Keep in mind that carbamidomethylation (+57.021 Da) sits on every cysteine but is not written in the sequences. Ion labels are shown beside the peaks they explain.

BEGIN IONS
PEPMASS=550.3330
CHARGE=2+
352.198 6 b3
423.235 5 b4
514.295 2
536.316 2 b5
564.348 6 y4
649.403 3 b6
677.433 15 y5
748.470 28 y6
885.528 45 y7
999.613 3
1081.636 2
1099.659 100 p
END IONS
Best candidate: TIHAILLYR
Assignment confidence: very high
Also possible: none close
Modifications: none
Chemical formula: C52H86N14O12
Mass error: -3.2 ppm
Protein's organism: Mus musculus
Peptide ends: one end was not made by the enzyme

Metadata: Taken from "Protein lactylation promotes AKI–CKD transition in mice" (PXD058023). The biological source of the sample is Mus musculus. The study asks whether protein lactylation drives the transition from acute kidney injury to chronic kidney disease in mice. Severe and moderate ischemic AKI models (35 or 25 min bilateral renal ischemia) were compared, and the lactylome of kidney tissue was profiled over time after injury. The sample: material: kidney. Proteolysis: trypsin. The instrument in this experiment was timsTOF Pro. The software merged each recognised isotope cluster into one peak at charge 1.